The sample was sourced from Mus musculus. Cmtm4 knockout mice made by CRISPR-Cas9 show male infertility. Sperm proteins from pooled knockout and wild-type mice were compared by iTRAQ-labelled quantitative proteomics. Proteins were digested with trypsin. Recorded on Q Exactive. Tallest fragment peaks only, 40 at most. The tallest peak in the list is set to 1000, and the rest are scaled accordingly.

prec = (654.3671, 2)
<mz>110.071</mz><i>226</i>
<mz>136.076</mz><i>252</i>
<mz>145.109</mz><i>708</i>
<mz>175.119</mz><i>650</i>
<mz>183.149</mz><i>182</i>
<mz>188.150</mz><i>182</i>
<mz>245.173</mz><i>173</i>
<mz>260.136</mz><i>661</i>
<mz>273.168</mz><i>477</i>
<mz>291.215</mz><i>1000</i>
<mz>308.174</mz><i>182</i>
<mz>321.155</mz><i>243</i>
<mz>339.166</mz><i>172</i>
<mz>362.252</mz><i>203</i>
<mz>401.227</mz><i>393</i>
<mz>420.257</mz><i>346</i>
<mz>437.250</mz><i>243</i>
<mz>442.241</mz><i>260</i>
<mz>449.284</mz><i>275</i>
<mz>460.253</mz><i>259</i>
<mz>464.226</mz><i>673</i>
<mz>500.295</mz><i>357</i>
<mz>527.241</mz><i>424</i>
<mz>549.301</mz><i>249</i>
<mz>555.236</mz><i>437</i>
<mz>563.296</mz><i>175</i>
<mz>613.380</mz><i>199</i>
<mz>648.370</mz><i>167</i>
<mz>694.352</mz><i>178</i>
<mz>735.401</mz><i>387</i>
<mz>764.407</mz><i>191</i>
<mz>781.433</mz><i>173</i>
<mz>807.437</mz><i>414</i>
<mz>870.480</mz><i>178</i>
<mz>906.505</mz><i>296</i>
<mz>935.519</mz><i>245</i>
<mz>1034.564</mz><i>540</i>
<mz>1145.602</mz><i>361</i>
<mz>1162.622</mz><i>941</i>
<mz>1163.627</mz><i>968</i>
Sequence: [iTRAQ4plex]-DISLSVEEK[iTRAQ4plex]
Confidence: high
Lower-ranked matches: none
Formula: C51[13C]6H98N12[15N]2O20
Calculated monoisotopic mass: 1306.7224 Da
Precursor error: -2.1 ppm
Intensity explained: 29%
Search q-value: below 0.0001
Source protein: Phosphatidylethanolamine-binding protein 4 (Pebp4, Q9D9G2)
Location: 183-191
Observed mass: 1306.720 Da
Stretches of unproven order: none
Fragment assignments:
<mz>110.071</mz><i>226</i> = ?
<mz>136.076</mz><i>252</i> = ?
<mz>145.109</mz><i>708</i> = cleaved tag
<mz>175.119</mz><i>650</i> = ?
<mz>183.149</mz><i>182</i> = ?
<mz>188.150</mz><i>182</i> = ?
<mz>245.173</mz><i>173</i> = ?
<mz>260.136</mz><i>661</i> = b1
<mz>273.168</mz><i>477</i> = ?
<mz>291.215</mz><i>1000</i> = y1
<mz>308.174</mz><i>182</i> = ?
<mz>321.155</mz><i>243</i> = ?
<mz>339.166</mz><i>172</i> = ?
<mz>362.252</mz><i>203</i> = ?
<mz>401.227</mz><i>393</i> = ?
<mz>420.257</mz><i>346</i> = y2
<mz>437.250</mz><i>243</i> = ?
<mz>442.241</mz><i>260</i> = b3-H2O
<mz>449.284</mz><i>275</i> = ?
<mz>460.253</mz><i>259</i> = b3
<mz>464.226</mz><i>673</i> = ?
<mz>500.295</mz><i>357</i> = ?
<mz>527.241</mz><i>424</i> = ?
<mz>549.301</mz><i>249</i> = y3
<mz>555.236</mz><i>437</i> = ?
<mz>563.296</mz><i>175</i> = ?
<mz>613.380</mz><i>199</i> = ?
<mz>648.370</mz><i>167</i> = y4
<mz>694.352</mz><i>178</i> = ?
<mz>735.401</mz><i>387</i> = y5
<mz>764.407</mz><i>191</i> = ?
<mz>781.433</mz><i>173</i> = ?
<mz>807.437</mz><i>414</i> = ?
<mz>870.480</mz><i>178</i> = ?
<mz>906.505</mz><i>296</i> = ?
<mz>935.519</mz><i>245</i> = y7
<mz>1034.564</mz><i>540</i> = ?
<mz>1145.602</mz><i>361</i> = ?
<mz>1162.622</mz><i>941</i> = ?
<mz>1163.627</mz><i>968</i> = ?
Probable co-eluting peptide: [iTRAQ4plex]-QQVLQEVYR/2 at m/z 653.87, with y1 175.12, b2 401.23, y3 437.25, b3 500.30, b4 613.38, y5 694.35, y6 807.44, b6 870.48, y7 906.51, y8 1034.56